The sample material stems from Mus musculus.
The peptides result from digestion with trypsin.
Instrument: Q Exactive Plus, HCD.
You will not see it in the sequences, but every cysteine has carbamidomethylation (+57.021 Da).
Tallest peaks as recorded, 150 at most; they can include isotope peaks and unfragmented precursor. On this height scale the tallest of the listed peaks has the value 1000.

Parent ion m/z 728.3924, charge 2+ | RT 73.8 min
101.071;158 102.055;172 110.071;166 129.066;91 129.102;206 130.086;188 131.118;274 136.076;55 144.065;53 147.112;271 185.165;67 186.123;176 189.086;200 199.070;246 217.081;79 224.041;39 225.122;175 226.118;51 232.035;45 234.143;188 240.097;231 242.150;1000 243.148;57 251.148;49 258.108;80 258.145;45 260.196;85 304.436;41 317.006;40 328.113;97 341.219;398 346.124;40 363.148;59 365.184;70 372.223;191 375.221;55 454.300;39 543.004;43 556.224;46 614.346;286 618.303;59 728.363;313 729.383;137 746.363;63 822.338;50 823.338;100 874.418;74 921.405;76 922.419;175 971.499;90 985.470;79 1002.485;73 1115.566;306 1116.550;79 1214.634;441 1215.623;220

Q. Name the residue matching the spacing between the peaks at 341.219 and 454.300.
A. For a gap of 113.081, the match is leucine or isoleucine (L/I), with residue mass 113.084.

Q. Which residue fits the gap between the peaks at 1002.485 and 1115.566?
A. Measured gap 113.081 versus residue mass 113.084: a match to leucine or isoleucine (L/I).

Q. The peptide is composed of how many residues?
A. Residue count: 12.

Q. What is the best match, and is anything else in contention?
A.
  IQVLQQQNEDLK 0.99

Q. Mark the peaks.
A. imm. Q 101.071, imm. E 102.055, y1-H2O 129.102, y1-NH3 130.086, y1 147.112, b2-NH3 225.122, b2 242.150, y2 260.196, b3 341.219, y3 375.221, b4 454.300, y5 618.303, y6 746.363, y7 874.418, y8-NH3 985.470, y8 1002.485, y9 1115.566, y10 1214.634

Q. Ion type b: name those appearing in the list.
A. b2, b3 and b4.